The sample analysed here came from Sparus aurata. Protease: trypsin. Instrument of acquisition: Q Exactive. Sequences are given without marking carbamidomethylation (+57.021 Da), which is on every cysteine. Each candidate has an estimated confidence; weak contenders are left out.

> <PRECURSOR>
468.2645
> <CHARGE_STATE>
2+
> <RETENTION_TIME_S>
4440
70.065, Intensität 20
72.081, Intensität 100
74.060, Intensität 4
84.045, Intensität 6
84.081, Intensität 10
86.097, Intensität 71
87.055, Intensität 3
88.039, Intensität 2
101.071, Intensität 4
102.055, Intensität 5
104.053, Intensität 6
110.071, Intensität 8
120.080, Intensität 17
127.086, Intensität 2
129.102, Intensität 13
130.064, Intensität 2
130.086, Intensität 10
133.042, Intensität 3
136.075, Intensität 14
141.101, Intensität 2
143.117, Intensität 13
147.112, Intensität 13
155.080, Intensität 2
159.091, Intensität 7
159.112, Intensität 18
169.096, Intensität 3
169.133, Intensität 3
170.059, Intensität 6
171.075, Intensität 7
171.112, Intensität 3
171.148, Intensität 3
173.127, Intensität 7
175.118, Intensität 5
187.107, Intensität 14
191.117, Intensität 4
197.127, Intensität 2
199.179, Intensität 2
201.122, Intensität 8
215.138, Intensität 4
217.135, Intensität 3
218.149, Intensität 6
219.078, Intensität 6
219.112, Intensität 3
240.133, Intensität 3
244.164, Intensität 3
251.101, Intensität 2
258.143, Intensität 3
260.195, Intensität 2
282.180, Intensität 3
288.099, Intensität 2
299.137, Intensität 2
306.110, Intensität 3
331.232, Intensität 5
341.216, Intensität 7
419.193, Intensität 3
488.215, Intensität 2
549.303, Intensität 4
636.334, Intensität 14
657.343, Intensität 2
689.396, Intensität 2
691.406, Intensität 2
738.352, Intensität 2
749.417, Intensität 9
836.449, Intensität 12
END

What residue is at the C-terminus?
It is lysine (K).

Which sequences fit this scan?
1. VSLSSMLAK (99%)

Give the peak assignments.
Imm-V 72.081
Imm-K-NH3 84.081
Imm-L/I 86.097
Imm-M 104.053
y1-H2O 129.102
y1-NH3 130.086
y1 147.112
a2 159.112
b2-H2O 169.096
b2 187.107
y2-NH3 201.122
y2 218.149
SM internal 219.078
b3-H2O 282.180
SSM-H2O internal 288.099
SSM internal 306.110
y3 331.232
LSSM internal 419.193
y5 549.303
y6 636.334
y7 749.417
y8 836.449

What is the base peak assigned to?
mz=72.081; ion=Imm-V; description=the immonium ion of valine